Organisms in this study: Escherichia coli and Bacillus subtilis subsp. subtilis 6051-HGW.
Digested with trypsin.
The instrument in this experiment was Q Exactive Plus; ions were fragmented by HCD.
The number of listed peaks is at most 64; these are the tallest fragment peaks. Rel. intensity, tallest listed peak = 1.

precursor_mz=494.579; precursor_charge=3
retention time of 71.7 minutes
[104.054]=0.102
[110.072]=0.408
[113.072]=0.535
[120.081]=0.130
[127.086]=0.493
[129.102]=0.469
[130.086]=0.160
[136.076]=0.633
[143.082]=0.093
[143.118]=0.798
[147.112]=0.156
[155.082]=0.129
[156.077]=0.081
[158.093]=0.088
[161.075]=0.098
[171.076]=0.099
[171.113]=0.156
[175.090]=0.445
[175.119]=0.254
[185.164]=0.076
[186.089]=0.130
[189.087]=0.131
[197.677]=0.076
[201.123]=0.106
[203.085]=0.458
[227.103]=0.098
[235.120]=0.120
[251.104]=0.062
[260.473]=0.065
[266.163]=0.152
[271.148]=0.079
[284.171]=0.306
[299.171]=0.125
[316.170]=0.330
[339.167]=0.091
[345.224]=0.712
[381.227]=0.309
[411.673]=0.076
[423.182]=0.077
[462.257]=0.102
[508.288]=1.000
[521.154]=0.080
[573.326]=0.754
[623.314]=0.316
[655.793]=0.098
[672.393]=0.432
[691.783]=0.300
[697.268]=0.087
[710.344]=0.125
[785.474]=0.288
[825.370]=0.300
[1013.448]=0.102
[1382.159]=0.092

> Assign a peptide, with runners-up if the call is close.
- GLQGLSTDSDYGLR: 0.99

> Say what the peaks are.
immonium Y = 136.076; a2 = 143.118; y1-NH3 = 158.093; b2 = 171.113; y1 = 175.119; b3 = 299.171; b4-NH3 = 339.167; y3 = 345.224; y4 = 508.288; y5 = 623.314; y6 = 710.344; y7 = 825.370; y9 = 1013.448
Apparently also in the isolation window: AMLVPELSK (2+), giving y1 = 147.112; b2 = 203.085; b3 = 316.170; y5 = 573.326; y6 = 672.393; y7 = 785.474